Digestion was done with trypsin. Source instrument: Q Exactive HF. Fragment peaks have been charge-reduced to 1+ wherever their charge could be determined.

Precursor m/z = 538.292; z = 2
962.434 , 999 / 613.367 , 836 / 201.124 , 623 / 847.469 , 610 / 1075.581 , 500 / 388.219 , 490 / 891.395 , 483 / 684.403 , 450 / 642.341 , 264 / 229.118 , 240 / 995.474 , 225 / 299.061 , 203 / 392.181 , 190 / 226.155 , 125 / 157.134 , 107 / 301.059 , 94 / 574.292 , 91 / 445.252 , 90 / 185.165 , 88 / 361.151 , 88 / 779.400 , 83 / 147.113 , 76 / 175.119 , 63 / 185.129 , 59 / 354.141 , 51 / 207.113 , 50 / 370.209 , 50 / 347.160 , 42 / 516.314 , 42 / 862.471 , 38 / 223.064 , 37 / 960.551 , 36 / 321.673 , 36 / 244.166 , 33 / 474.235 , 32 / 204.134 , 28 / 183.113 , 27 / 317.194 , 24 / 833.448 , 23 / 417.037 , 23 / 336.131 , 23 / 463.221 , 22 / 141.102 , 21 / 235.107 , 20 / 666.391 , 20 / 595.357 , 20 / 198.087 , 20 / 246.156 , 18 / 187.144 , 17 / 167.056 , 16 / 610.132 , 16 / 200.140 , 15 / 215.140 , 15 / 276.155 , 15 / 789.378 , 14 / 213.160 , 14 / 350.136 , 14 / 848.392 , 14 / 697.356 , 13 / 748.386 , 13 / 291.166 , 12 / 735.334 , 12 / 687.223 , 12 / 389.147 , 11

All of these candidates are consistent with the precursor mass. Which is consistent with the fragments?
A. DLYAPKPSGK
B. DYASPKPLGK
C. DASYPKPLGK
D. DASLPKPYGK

A. The b and y ions that match come to 12 for A, 4 for B, 4 for C and 4 for D.

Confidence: confident
Annotation:
ion	m/z
y1	147.11
a2	201.12
y2	204.13
int. YA-CO	207.11
int. PK	226.16
b2	229.12
int. YA	235.11
y3	291.17
y4-H2O	370.21
y4	388.22
b3	392.18
b4	463.22
y5	516.31
y6-H2O	595.36
y6	613.37
y7-H2O	666.39
y7	684.40
y8	847.47
y9	960.55
p	1075.58